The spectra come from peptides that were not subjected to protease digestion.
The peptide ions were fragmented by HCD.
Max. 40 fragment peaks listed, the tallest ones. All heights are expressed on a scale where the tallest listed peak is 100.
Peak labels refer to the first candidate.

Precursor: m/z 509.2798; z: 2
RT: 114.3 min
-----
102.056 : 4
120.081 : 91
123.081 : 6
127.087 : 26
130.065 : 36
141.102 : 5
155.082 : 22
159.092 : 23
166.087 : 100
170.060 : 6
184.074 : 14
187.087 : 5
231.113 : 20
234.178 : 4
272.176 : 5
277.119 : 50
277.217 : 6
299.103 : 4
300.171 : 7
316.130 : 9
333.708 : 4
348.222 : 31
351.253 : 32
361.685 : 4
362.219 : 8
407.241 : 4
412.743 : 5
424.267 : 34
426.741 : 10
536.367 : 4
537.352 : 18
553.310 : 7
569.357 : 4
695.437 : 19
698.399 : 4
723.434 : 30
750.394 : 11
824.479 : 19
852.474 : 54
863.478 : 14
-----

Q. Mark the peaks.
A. 166.087 = y1+ +F, 750.394 = y5+, 863.478 = y6+ +I, 155.082 = b2+ +GP, 424.267 = b4+ +IR, 537.352 = b5+ +I, 723.434 = b6+ +W, 362.219 = b6++, 852.474 = b7+ +E, 426.741 = b7++, 277.119 = y2-H2O+, 407.241 = b4-NH3+, 127.087 = a2+, 695.437 = a6+, 824.479 = a7+, 272.176 = int(IW-CO), 300.171 = int(IW), 316.130 = int(WE), 569.357 = int(IRIW), 102.056 = immonium E, 120.081 = immonium F, 159.092 = immonium W

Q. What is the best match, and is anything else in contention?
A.
* GPIRIWEF [firm]

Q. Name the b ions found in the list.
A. b2, b4, b5, b6 and b7.

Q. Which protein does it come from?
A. Long-chain fatty acid transport protein 5 (Slc27a5, Q4LDG0), residues 423 to 430.

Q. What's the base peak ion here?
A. The peak at m/z 166.087 belongs to y1+, i.e. the last residue (F), charge 1+.

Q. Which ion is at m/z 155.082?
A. For m/z 155.082, the assignment is b2+: the first 2 residues (GP), charge 1+.